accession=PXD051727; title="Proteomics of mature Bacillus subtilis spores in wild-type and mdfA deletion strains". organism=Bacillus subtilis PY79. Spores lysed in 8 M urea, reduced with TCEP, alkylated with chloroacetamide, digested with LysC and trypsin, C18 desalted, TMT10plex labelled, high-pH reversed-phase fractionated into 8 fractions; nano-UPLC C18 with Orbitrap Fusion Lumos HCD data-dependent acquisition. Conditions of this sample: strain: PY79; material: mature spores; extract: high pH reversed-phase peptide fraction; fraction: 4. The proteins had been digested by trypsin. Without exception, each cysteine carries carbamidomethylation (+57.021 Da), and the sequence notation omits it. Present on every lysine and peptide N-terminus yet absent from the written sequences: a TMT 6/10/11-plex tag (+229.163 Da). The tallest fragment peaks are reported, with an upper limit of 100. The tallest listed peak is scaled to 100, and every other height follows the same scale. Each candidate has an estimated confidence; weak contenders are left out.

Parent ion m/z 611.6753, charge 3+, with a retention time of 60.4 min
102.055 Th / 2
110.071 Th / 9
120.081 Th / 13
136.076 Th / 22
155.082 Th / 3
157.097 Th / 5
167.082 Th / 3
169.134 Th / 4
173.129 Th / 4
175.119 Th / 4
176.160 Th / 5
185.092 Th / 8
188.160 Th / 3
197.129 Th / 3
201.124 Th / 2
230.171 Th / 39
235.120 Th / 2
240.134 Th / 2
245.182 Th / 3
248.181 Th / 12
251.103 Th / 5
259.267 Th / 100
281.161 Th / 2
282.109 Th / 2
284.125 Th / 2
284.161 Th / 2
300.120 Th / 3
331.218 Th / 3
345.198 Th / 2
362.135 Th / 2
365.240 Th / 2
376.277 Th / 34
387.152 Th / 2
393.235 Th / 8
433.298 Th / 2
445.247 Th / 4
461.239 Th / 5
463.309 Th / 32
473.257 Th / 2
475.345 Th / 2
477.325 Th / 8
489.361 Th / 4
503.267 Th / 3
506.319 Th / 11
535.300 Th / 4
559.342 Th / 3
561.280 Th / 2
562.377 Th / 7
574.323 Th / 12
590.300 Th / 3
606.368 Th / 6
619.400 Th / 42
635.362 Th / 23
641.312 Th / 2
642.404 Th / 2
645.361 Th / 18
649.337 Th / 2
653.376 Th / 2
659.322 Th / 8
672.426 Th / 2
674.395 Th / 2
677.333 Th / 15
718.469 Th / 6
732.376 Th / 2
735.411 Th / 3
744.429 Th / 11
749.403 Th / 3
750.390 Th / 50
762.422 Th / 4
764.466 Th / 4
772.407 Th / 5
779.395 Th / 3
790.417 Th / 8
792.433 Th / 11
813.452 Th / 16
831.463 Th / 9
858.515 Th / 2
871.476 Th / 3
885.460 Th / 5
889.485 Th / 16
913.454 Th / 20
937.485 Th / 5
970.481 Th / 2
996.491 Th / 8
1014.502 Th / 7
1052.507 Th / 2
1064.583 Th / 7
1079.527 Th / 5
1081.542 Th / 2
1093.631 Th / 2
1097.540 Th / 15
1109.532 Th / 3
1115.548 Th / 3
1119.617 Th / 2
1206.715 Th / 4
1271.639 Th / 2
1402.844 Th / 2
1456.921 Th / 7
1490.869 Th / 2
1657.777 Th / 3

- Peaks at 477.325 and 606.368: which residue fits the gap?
  A gap of 129.043 fits glutamate (E), residue mass 129.043.

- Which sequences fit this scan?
  CALAVSIPGEETK
Reliability: 0.99
Runners-up: n/a

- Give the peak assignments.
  [(102.055, "immonium E"), (230.171, "whole tag"), (376.277, "y1"), (445.247, "y6++"), (461.239, "b2"), (477.325, "y2"), (574.323, "b3"), (606.368, "y3"), (645.361, "b4"), (735.411, "y4"), (744.429, "b5"), (792.433, "y5"), (813.452, "b6-H2O"), (831.463, "b6"), (871.476, "y6-H2O"), (889.485, "y6")]

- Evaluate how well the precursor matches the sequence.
  From the calculated m/z, 611.6779, an error of -4.3 ppm follows.

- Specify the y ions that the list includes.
  y1, y2, y3, y4, y5 and y6.